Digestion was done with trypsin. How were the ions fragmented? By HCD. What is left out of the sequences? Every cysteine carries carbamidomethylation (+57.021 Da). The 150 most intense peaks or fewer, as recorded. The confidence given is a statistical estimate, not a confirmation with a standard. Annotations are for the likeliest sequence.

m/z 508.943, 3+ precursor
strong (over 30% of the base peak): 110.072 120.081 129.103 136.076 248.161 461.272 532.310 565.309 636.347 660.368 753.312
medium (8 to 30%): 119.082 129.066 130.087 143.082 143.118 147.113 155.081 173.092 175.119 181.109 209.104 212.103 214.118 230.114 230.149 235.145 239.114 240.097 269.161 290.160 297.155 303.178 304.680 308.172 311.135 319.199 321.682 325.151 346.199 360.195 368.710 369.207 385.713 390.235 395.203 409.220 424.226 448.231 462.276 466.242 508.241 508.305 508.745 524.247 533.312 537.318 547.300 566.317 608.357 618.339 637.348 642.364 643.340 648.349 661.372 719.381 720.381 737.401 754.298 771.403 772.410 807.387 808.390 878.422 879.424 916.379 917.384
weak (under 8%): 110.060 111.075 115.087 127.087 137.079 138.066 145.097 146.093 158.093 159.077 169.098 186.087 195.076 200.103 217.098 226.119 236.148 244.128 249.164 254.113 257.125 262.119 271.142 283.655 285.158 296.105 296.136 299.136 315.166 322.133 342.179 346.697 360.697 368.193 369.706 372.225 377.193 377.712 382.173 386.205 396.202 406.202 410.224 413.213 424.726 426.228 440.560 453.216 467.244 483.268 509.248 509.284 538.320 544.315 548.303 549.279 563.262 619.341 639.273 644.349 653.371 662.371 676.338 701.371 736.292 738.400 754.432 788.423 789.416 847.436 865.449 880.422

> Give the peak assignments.
110.072 -> Imm-H, 111.075 -> Imm-H isotope, 115.087 -> int(AA-CO), 129.103 -> y1-H2O, 130.087 -> y1-NH3, 143.082 -> int(AA), 143.118 -> a2, 145.097 -> int(AT-CO), 147.113 -> y1, 155.081 -> int(AT-H2O), 159.077 -> int(TG), 173.092 -> int(AT), 200.103 -> int(QA), 212.103 -> int(TQ-H2O), 214.118 -> int(AAA), 226.119 -> int(AAT-H2O), 230.114 -> int(TQ), 230.149 -> y2-H2O, 239.114 -> int(HT), 244.128 -> int(AAT), 248.161 -> y2, 249.164 -> y2 isotope, 257.125 -> int(QQ), 271.142 -> int(QAA), 285.158 -> int(AAAA), 290.160 -> b3-H2O, 296.136 -> int(HTG), 308.172 -> b3, 315.166 -> int(AAAT), 319.199 -> y3, 321.682 -> y7-H2O++, 342.179 -> int(QAAA), 360.195 -> b8-H2O++, 360.697 -> b8-H2O++ isotope, 372.225 -> y4-H2O, 385.713 -> y8-H2O++, 386.205 -> y8-NH3++, 390.235 -> y4, 395.203 -> int(HTGV), 396.202 -> int(HTGV) isotope, 409.220 -> b4, 410.224 -> b4 isotope, 424.226 -> b9-H2O++, 424.726 -> b9-H2O++ isotope, 448.231 -> b5-H2O, 461.272 -> y5, 462.276 -> y5 isotope, 466.242 -> b5, 467.244 -> b5 isotope, 532.310 -> y6, 533.312 -> y6 isotope, 537.318 -> a6, 538.320 -> a6 isotope, 547.300 -> b6-H2O, 548.303 -> b6-H2O isotope, 565.309 -> b6, 566.317 -> b6 isotope, 618.339 -> b7-H2O, 619.341 -> b7-H2O isotope, 636.347 -> b7, 637.348 -> b7 isotope, 642.364 -> y7-H2O, 643.340 -> y7-NH3, 644.349 -> y7-NH3 isotope, 660.368 -> y7, 661.372 -> y7 isotope, 662.371 -> y7 2nd isotope, 719.381 -> b8-H2O, 720.381 -> b8-H2O isotope, 737.401 -> b8, 738.400 -> b8 isotope, 771.403 -> y8-NH3, 772.410 -> y8-NH3 isotope, 788.423 -> y8, 847.436 -> b9-H2O, 865.449 -> b9

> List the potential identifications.
GIHTGVATQQAAAATK - 99%

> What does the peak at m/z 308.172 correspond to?
That's b3 at m/z 308.172, in other words the first 3 residues (GIH), charge 1+.

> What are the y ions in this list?
y1, y2, y3, y4, y5, y6, y7 and y8.

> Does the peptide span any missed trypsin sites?
None were missed.